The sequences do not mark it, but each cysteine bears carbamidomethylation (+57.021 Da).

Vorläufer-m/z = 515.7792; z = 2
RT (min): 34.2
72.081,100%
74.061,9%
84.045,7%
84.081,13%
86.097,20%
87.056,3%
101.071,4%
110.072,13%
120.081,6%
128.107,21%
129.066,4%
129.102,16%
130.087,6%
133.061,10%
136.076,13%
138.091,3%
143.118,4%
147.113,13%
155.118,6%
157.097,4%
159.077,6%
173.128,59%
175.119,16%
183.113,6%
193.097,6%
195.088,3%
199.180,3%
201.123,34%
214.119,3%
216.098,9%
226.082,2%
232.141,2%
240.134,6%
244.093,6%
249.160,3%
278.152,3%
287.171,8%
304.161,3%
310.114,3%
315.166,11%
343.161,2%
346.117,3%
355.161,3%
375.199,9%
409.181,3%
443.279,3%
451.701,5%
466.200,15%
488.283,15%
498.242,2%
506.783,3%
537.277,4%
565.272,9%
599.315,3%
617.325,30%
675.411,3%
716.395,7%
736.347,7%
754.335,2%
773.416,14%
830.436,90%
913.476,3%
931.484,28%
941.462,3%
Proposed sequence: VTGGVELAER
Assignment confidence: high
Modified residues: none
Elemental formula: C43H75N13O16
Calculated monoisotopic mass: 1029.5455 Da
Error: -1.6 ppm
Bonds covered: 9 of 9
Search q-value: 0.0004
From protein: Phosphoenolpyruvate carboxylase (ppc, A0A3G8M6Q0)
Protein positions: 848-857
Precursor neutral mass: 1029.544 Da
Peak labels:
72.081,100% immonium V
74.061,9% immonium T
84.045,7% immonium E-H2O
84.081,13% unknown
86.097,20% immonium L/I
87.056,3% unknown
101.071,4% unknown
110.072,13% unknown
120.081,6% unknown
128.107,21% unknown
129.066,4% unknown
129.102,16% int. GV-CO
130.087,6% unknown
133.061,10% unknown
136.076,13% unknown
138.091,3% unknown
143.118,4% unknown
147.113,13% unknown
155.118,6% unknown
157.097,4% int. GV
159.077,6% int. TG
173.128,59% a2
175.119,16% y1
183.113,6% b2-H2O
193.097,6% unknown
195.088,3% unknown
199.180,3% unknown
201.123,34% b2
214.119,3% int. GGV
216.098,9% int. TGG
226.082,2% unknown
232.141,2% unknown
240.134,6% b3-H2O
244.093,6% unknown
249.160,3% unknown
278.152,3% unknown
287.171,8% a4
304.161,3% y2
310.114,3% unknown
315.166,11% b4
343.161,2% int. GGVE
346.117,3% unknown
355.161,3% unknown
375.199,9% y3
409.181,3% unknown
443.279,3% unknown
451.701,5% unknown
466.200,15% unknown
488.283,15% y4
498.242,2% unknown
506.783,3% unknown
537.277,4% unknown
565.272,9% unknown
599.315,3% y5-H2O
617.325,30% y5
675.411,3% unknown
716.395,7% y6
736.347,7% unknown
754.335,2% unknown
773.416,14% y7
830.436,90% y8
913.476,3% y9-H2O
931.484,28% y9
941.462,3% unknown

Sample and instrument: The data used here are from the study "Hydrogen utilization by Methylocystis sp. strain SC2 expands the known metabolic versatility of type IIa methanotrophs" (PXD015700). This sample is of Methylocystis hydrogenophila origin. Sample details: strain: SC2; material: cells. The peptides result from digestion with trypsin. Run on Q Exactive.